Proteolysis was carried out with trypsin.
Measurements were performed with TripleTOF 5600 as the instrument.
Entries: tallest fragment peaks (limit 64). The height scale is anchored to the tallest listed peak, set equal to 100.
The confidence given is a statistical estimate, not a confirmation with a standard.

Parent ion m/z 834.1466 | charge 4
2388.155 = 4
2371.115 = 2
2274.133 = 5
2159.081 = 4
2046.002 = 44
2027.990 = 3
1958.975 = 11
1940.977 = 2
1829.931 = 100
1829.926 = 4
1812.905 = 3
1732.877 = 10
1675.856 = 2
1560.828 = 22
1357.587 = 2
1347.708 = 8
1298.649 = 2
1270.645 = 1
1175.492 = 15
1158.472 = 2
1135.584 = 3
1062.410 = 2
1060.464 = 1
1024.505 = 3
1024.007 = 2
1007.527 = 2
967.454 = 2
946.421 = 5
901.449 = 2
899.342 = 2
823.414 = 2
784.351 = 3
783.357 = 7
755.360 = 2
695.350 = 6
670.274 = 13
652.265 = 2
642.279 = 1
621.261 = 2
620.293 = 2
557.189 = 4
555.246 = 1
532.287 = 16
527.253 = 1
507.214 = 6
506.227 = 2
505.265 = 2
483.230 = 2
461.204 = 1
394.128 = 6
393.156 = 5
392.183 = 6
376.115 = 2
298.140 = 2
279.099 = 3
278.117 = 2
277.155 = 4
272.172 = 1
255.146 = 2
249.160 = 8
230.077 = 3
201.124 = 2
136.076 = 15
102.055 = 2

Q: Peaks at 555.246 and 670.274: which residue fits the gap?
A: A gap of 115.028 fits aspartate (D), residue mass 115.027.

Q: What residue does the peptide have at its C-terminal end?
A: Arginine, written R.

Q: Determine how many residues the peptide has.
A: A total of 29 residues.

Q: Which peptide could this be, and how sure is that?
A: IYDYDLYNDISEPGDGRPILGGSQYPYPR
Match probability: 99%

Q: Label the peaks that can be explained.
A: E immonium 102.055, Y immonium 136.076, IS internal 201.124, ND internal 230.077, a2 249.160, y2-NH3 255.146, y2 272.172, b2 277.155, YD internal 279.099, b3 392.183, DYD internal 394.128, PGDGR internal 483.230, DLYN internal 506.227, a4 527.253, y4 532.287, b4 555.246, YDYD internal 557.189, a5 642.279, b5-H2O 652.265, b5 670.274, y5 695.350, a6 755.360, b6 783.357, y6 823.414, b7 946.421, b8 1060.464, b9-NH3 1158.472, b9 1175.492, y12 1347.708, b11-H2O 1357.587, y14 1560.828, y15 1675.856, y16 1732.877, y17-NH3 1812.905, y17 1829.931, y18-H2O 1940.977, y18 1958.975, y19-H2O 2027.990, y19 2046.002, y20 2159.081, y21 2274.133, y22-NH3 2371.115, y22 2388.155

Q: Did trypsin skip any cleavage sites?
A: None were missed.

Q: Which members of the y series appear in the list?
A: y2, y4, y5, y6, y12, y14, y15, y16, y17, y18, y19, y20, y21 and y22.

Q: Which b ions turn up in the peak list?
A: b2, b3, b4, b5, b6, b7, b8 and b9.

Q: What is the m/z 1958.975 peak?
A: The ion at m/z 1958.975 is y18, corresponding to the last 18 residues (EPGDGRPILGGSQYPYPR), charge 1+.